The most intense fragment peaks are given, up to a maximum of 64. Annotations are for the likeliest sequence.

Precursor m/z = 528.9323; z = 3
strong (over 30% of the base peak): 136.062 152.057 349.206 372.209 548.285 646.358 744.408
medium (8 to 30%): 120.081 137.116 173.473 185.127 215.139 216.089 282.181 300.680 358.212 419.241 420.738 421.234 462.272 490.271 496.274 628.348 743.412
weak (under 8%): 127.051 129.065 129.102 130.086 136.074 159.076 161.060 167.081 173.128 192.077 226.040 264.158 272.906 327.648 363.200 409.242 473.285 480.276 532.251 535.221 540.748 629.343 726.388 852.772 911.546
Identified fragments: 185.127 y1; 282.181 y2; 419.241 y3; 548.285 y4; 744.408 y6; 421.234 y7²⁺; 409.242 b3; 480.276 b4; 629.343 y5-H2O; 726.388 y6-H2O; 462.272 b4-H2O; 646.358 b6-H3PO4; 743.412 b7-H3PO4; 372.209 b7-H3PO4²⁺; 420.738 b8-H3PO4²⁺; 215.139 a2; 496.274 precursor-H3PO4³⁺
Best candidate: ELR(+10)APS(ph)PPVEHPR(+10) 0.99
PTMs: a heavy SILAC label on R3, phosphorylation on S6 and a heavy SILAC label on R13; Mass error: +1.7 ppm; Backbone bonds with an ion: 8 of 12; Source protein: Proline and serine-rich protein 2 (PROSER2, Q86WR7); Residues: 174-186; Species: Homo sapiens; Precursor neutral mass: 1583.775 Da

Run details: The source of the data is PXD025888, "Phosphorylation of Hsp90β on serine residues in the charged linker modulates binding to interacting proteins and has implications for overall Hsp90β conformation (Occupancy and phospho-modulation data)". In terms of species, the sample is from Homo sapiens. Recorded on Orbitrap Fusion.